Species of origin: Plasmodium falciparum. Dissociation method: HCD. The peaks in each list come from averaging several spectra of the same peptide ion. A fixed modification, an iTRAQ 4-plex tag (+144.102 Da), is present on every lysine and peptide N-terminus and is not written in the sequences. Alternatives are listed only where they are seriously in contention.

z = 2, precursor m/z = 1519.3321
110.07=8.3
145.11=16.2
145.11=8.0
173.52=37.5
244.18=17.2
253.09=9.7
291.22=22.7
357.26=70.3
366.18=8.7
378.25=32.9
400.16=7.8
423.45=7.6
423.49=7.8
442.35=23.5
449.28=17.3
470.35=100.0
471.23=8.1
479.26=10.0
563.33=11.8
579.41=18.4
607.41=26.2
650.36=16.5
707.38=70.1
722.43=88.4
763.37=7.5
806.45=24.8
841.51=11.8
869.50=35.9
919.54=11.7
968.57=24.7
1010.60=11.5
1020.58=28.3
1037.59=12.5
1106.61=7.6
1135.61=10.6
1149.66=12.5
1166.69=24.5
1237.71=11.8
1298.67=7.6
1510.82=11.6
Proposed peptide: VLIHDFVSSLPDKYDTLVGSNASK (confidence 0.99)
Molecular formula: C129[13C]9H221N32[15N]3O41 | Calculated monoisotopic mass: 3036.6497 Da | Matched intensity: 86% | Protein: Multidrug resistance protein 1 (PF3D7_0523000, Q7K6A5) | Location: 539-562 | Protein's organism: Plasmodium falciparum | Order not shown by the fragments: S8-K13
Fragment assignments: b3 (470.35), b5 (722.43), b2 (357.26), y6 (707.38), b6 (869.50), y2 (378.25), y9 (1020.58), b4 (607.41), y7 (806.45), b7 (968.57), a3 (442.35), y1 (291.22), a4 (579.41), y3 (449.28), b1 (244.18), y5 (650.36), tag ion (145.11), b8-H2O (1037.59), a6 (841.51), y4 (563.33), b10-H2O (1237.71), y8 (919.54), parent-NH3^2+ (1510.82), y10 (1135.61), int(LIHD) (479.26), int(HD) (253.09), int(IHD) (366.18), imm(H) (110.07), int(HDF) (400.16), y11 (1298.67), int(PDKYD) (763.37)